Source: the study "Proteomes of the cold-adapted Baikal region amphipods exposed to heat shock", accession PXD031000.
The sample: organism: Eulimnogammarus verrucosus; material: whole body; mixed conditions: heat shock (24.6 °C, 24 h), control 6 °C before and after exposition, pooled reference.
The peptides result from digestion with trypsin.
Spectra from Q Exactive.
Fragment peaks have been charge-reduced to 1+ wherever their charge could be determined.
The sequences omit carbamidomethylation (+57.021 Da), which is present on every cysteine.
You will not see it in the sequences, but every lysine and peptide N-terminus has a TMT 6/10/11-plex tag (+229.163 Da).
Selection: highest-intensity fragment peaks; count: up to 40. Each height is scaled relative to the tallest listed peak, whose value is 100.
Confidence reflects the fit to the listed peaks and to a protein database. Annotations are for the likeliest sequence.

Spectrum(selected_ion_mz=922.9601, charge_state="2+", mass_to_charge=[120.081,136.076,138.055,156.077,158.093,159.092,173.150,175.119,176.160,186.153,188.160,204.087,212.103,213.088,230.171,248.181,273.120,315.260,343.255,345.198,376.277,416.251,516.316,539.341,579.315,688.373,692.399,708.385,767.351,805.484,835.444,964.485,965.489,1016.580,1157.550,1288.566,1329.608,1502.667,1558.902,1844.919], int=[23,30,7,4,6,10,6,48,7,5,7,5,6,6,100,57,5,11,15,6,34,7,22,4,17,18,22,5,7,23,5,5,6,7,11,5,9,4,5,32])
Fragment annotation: 120.081 [immonium F]; 136.076 [immonium Y]; 158.093 [y1-NH3]; 175.119 [y1]; 230.171 [cleaved tag]; 273.120 [y2-NH3]; 315.260 [a1]; 343.255 [b1]; 516.316 [y4]; 688.373 [b4]; 835.444 [b5]; 964.485 [b6]; 1157.550 [y9]; 1329.608 [b9]; 1502.667 [y12]; 1844.919 [parent]
Potential peptides:
1. LTEDFEYSDILDR	0.99
Modifications: only the fixed ones
Elemental formula: C79[13C]4H126N17[15N]O29
Calculated mass: 1843.9043 Da
Backbone bonds with an ion: 6 of 12
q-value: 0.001
Neutral mass: 1843.906 Da